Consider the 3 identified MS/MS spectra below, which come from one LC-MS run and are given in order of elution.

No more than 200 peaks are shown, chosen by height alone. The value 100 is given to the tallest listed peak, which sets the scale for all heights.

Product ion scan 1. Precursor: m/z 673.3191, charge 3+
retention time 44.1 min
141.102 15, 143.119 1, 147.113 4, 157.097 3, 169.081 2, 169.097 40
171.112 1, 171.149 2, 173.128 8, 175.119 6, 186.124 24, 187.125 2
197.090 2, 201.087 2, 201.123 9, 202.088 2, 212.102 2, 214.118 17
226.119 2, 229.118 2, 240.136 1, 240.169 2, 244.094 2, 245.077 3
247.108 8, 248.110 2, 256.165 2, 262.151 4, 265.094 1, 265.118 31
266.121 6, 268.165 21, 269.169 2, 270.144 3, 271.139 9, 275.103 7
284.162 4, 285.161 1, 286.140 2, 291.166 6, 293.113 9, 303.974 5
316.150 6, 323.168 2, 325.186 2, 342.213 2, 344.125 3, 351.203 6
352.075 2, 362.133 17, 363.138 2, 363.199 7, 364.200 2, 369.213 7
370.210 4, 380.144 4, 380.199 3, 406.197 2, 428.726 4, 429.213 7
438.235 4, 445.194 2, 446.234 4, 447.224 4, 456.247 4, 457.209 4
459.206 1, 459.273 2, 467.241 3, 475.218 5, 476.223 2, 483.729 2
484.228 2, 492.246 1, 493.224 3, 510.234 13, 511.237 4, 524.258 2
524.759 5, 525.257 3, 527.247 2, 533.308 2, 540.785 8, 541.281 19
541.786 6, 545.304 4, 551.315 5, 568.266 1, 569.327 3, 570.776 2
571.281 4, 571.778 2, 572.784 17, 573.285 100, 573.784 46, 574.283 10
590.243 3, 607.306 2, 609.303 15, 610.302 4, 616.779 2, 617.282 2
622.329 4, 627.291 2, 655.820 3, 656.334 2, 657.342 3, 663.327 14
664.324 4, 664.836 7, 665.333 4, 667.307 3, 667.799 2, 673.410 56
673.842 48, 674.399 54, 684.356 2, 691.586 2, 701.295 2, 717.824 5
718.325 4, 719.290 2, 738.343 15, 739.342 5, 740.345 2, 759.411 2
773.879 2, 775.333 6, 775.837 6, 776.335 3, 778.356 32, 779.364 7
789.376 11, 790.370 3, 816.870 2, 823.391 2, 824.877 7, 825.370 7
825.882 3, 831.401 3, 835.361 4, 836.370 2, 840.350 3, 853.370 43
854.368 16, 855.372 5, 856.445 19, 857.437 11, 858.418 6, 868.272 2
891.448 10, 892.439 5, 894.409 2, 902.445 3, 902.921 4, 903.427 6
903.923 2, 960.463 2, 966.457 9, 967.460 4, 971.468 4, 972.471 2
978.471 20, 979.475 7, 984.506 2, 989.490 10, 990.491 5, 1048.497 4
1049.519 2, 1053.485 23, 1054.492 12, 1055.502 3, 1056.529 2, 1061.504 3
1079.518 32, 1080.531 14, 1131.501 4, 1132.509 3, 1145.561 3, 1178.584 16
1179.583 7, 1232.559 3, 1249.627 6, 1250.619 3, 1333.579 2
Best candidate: NVGVVDTTTC[Carbamidomethyl]DPHYNVAR - very likely, 90%
Error: +1.6 ppm
Explained intensity: 12%
Bonds covered: 14 of 17
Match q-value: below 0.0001
Fragment matches:
a2: 186.124
y7: 856.445
b2: 214.118
b3: 271.139
y14++: 824.877
y1: 175.119
y13++ iso1: 775.837
y13++: 775.333
y16++ iso1: 903.427
y12++: 717.824
y16++: 902.921
y9: 1131.501
y8: 971.468
y5: 622.329
y12++ iso1: 718.325
b4: 370.210
y7++: 428.726
y11++: 667.307
y13++ iso2: 776.335
y10: 1232.559
y9 iso1: 1132.509
y6++: 380.199
y11: 1333.579
a4: 342.213
y8 iso1: 972.471
y10++: 616.779
y16++ iso2: 903.923
y4: 459.273
y10++ iso1: 617.282
y16-NH3++: 894.409
b2-NH3: 197.090
a2 iso1: 187.125
Probable second peptide in the scan: EYSLDEVM[Oxidation]TSR [z=2] - y2 262.151, b2 293.113, y3 363.199, b3 380.144, y4 510.234, y5 609.303, y6 738.343, b7 836.370, y7 853.370, y8 966.457, y9 1053.485

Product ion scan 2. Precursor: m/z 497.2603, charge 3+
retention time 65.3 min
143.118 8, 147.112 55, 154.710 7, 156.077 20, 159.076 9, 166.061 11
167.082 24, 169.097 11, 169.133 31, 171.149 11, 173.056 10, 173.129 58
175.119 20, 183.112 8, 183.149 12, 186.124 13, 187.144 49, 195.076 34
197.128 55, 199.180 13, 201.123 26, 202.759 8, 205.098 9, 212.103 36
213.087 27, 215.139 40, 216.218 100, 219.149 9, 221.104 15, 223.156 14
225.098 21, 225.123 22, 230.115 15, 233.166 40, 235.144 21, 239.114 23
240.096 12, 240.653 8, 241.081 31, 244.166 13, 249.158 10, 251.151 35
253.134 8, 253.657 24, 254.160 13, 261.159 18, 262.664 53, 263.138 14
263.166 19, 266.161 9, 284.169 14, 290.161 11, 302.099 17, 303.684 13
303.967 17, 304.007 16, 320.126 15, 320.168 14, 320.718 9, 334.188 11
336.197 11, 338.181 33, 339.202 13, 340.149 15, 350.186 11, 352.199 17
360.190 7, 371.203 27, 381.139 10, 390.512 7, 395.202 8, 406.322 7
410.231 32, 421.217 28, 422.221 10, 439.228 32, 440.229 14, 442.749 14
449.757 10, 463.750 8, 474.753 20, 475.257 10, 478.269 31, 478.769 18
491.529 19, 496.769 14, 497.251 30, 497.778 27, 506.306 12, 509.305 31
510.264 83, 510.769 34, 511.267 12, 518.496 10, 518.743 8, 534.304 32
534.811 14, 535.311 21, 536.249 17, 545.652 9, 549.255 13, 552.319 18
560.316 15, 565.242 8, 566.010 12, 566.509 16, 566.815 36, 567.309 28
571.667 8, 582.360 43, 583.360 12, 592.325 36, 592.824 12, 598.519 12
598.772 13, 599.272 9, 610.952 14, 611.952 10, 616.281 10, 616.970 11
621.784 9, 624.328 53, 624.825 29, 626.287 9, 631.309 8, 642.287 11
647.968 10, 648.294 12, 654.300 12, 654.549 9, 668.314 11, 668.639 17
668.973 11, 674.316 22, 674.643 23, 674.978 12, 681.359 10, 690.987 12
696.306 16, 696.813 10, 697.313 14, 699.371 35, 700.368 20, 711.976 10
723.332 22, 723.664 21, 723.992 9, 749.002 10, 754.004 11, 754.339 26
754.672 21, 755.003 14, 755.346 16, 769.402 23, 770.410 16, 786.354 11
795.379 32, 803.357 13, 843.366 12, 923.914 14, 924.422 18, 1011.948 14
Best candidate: ELDLAEDRIM[Oxidation]IR - very likely, 90%
Error: -1.0 ppm
Explained intensity: 11%
Bonds covered: 6 of 11
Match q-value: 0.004
Fragment matches:
y10++: 624.328
a2: 215.139
y9++: 566.815
y10-CH4SO++: 592.325
y6++: 410.231
y10++ iso1: 624.825
b2-H2O: 225.123
y1: 175.119
y7++: 474.753
b3-H2O: 340.149
y9-CH4SO++: 534.811
y10-CH4SO++ iso1: 592.824
b7: 786.354
y7++ iso1: 475.257

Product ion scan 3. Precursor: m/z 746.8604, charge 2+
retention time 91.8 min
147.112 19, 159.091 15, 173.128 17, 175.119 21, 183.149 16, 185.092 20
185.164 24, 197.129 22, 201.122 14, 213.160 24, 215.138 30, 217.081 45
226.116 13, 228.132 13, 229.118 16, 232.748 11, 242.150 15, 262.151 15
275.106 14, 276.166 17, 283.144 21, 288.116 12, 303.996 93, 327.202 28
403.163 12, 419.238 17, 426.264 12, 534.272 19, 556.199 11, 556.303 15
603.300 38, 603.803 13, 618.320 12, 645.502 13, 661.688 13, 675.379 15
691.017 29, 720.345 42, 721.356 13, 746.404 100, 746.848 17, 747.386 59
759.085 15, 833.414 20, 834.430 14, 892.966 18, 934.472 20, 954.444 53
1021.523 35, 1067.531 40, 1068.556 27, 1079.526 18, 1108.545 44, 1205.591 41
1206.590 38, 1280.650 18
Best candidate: TDAPSSTLWDIMR - near certain, 99%
Error: +2.3 ppm
Explained intensity: 29%
Bonds covered: 9 of 12
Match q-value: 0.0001
Fragment matches:
b2: 217.081
y9: 1108.545
y5: 720.345
y10: 1205.591
y10++: 603.300
y10 iso1: 1206.590
y8: 1021.523
y1: 175.119
y7: 934.472
y4: 534.272
y3: 419.238
Imm-W: 159.091
y10++ iso1: 603.803
b3: 288.116

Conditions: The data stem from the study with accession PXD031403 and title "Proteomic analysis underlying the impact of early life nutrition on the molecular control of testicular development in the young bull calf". Sampled organism(s): Bos taurus. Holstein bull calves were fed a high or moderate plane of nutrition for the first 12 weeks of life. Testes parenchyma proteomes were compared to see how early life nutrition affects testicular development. Sample conditions: material: testes parenchyma. The protein sample was treated with trypsin for digestion. The spectra come from Q Exactive, and fragmentation was by HCD.